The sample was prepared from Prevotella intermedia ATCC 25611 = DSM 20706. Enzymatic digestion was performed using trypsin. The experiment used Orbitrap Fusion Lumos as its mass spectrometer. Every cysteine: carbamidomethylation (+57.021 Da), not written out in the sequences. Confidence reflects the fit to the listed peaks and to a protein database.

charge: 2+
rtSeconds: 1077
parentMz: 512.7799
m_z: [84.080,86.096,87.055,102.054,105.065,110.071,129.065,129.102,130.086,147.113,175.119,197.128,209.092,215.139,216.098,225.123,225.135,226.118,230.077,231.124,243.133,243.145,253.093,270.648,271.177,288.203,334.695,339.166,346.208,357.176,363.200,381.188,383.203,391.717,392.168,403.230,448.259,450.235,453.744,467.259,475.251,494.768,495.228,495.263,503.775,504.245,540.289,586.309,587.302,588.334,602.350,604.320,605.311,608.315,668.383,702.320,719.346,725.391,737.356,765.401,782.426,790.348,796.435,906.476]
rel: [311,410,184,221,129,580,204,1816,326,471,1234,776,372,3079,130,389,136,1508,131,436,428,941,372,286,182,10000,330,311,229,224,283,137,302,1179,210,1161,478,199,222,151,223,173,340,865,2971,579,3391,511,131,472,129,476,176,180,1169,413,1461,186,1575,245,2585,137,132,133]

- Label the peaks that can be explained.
  immonium K-17 at 84.080, immonium L/I at 86.096, immonium N at 87.055, a1 at 102.054, immonium H at 110.071, y1 at 175.119, a2 at 215.139, b2-18 at 225.123, b2 at 243.133, internal NK at 243.145, internal HD at 253.093, y4^2 at 270.648, y2-17 at 271.177, y2 at 288.203, y5^2 at 334.695, b3-18 at 339.166, b3 at 357.176, internal KHD at 381.188, y6-17^2 at 383.203, y6^2 at 391.717, y3 at 403.230, y7^2 at 448.259, b4-18 at 467.259, internal NKHD at 495.228, parent-18^2 at 503.775, y4 at 540.289, b5-18 at 604.320, y5 at 668.383, b6-18 at 719.346, b6 at 737.356, y6-17 at 765.401, y6 at 782.426

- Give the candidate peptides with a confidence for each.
  EINKHDIR (99%)

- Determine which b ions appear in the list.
  b2, b3 and b6.

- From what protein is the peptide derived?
  Lipocalin-like domain-containing protein (PIOMA14_II_0217, A0A0T7ANV8), residues 97 to 104 (not unique: other genes encoding it, 12).

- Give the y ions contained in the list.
  y1, y2, y3, y4, y5, y6 and y7.

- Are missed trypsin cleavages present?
  Missed sites: 1, after K4.